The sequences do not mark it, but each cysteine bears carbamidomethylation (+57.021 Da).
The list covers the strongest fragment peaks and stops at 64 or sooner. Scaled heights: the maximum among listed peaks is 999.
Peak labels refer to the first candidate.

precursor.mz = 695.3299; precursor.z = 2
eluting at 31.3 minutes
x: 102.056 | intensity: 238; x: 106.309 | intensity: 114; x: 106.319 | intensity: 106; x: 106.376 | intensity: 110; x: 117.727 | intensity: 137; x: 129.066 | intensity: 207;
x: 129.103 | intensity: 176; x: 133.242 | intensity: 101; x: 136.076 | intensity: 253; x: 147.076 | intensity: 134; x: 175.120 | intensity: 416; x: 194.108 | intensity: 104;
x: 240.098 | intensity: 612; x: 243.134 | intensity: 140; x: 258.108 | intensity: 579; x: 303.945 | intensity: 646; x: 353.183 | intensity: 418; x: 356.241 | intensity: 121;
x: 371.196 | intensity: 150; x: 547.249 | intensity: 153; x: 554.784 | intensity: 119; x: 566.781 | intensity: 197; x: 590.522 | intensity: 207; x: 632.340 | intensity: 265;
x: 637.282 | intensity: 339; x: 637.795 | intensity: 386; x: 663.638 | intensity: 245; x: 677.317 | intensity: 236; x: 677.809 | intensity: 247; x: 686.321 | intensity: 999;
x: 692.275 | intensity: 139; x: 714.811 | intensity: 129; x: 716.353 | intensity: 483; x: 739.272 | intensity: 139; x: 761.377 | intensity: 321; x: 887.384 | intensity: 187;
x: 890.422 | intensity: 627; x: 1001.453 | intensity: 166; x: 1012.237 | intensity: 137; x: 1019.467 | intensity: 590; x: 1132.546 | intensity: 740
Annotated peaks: y1 at 175.120, y5 at 632.340, y6 at 761.377, y7 at 890.422, y8 at 1019.467, y9 at 1132.546, y9^2 at 566.781, b2 at 258.108, b3 at 371.196, y3-18 at 356.241, y8-18 at 1001.453, b2-18 at 240.098, b3-18 at 353.183, a1 at 102.056, prec-18^2 at 686.321, LE internal at 243.134
Putative IDs: {"EQLEEEEEAKR": 0.99}
Modified residues: none | Share of listed intensity explained: 56% | Backbone bonds with an ion: 6 of 10 | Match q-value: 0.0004 | From protein: Myosin-9 (Myh9, Q8VDD5) | Position in protein: 1343-1353 | Protein's organism: Mus musculus | Neutral mass: 1388.645 Da | Stretches of unproven order: E1-Q2, E7-K10

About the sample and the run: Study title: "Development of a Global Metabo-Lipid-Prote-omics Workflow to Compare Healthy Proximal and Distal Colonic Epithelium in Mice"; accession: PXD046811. This sample is of Mus musculus origin. Recorded for this sample: genotype: wild type; health: healthy. For digestion, trypsin was used. Mass spectrometer: Q Exactive HF-X. Fragmentation method: HCD.